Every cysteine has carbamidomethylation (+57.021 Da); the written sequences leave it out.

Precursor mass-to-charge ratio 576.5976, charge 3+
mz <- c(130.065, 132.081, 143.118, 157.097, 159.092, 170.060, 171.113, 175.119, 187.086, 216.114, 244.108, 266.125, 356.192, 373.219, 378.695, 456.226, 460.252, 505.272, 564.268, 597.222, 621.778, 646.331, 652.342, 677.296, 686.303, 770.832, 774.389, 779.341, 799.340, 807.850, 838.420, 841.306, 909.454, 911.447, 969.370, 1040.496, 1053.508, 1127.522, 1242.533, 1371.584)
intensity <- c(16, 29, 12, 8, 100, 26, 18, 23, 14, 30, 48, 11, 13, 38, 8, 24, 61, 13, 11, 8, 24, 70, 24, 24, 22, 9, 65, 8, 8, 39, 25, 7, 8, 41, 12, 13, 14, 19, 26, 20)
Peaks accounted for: 143.118 a2 | 159.092 imm W | 171.113 b2 | 175.119 y1 | 216.114 int. GW-CO | 244.108 int. GW | 266.125 int. HQ | 356.192 y3-NH3 | 373.219 y3 | 378.695 y6-H2O++ | 456.226 y7++ | 460.252 y4 | 564.268 y9++ | 621.778 y10++ | 646.331 y5 | 677.296 y11-H2O++ | 686.303 y11++ | 770.832 y12-NH3++ | 774.389 y6 | 779.341 y12++ | 807.850 y13++ | 911.447 y7 | 1040.496 y8 | 1127.522 y9 | 1371.584 y11
Peptide: IGWEDSEHQWSPTR
Reliability: confident
Next best: nothing close
PTMs: none; Molecular formula: C76H106N22O25; Monoisotopic mass: 1726.7699 Da; Protein: Uncharacterized protein (DPMN_145644, A0A9D4J1D9); Protein's organism: Dreissena polymorpha; Measured neutral mass: 1726.771 Da

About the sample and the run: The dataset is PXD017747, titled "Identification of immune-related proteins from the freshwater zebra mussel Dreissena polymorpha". The sample material stems from Dreissena polymorpha. The peptides come from proteins digested with trypsin. Acquisition was done on Q Exactive HF.